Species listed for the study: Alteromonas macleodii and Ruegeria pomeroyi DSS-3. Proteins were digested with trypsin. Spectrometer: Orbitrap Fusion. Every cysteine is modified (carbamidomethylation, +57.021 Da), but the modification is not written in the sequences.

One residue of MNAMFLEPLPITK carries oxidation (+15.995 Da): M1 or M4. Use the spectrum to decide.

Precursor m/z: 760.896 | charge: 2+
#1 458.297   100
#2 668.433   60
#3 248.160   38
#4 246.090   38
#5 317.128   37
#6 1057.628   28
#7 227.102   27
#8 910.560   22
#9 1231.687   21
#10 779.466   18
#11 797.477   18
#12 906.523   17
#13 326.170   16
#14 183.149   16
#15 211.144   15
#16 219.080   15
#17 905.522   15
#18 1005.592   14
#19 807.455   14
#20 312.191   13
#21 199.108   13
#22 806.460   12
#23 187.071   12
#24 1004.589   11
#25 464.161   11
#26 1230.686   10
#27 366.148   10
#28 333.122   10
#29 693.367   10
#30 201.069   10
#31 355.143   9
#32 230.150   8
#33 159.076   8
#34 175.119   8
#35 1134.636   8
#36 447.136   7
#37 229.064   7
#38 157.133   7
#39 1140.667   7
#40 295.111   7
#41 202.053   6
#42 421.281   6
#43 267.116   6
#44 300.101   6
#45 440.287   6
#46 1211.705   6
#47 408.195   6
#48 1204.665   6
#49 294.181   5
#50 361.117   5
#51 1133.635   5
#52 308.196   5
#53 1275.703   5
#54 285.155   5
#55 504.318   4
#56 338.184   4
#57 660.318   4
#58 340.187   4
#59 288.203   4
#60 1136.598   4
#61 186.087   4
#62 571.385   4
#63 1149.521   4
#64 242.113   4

Compatible with b2 at 246.090, b3 at 317.128 and y10 at 1204.665: M4. Not compatible: M1. Modified at M4: MNAM[Oxidation]FLEPLPITK.

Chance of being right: 99%
Peak identities: 183.149 (int. PL-CO) | 186.087 (int. NA) | 199.108 (int. EP-CO) | 211.144 (int. PL) | 219.080 (int. AM[Oxidation]) | 227.102 (int. EP) | 229.064 (b2-NH3) | 230.150 (y2-H2O) | 246.090 (b2) | 248.160 (y2) | 267.116 (int. M[Oxidation]F-CO) | 294.181 (int. PIT-H2O) | 295.111 (int. M[Oxidation]F) | 300.101 (b3-NH3) | 308.196 (int. PLP) | 312.191 (int. PIT) | 317.128 (b3) | 333.122 (int. NAM[Oxidation]) | 340.187 (int. LEP) | 366.148 (int. AM[Oxidation]F) | 408.195 (int. M[Oxidation]FL) | 421.281 (int. PLPI) | 440.287 (y4-H2O) | 447.136 (b4-NH3) | 458.297 (y4) | 464.161 (b4) | 571.385 (y5) | 660.318 (b6-CH4SO) | 668.433 (y6) | 779.466 (y7-H2O) | 797.477 (y7) | 910.560 (y8) | 1057.628 (y9) | 1140.667 (y10-CH4SO) | 1204.665 (y10) | 1211.705 (y11-CH4SO) | 1275.703 (y11)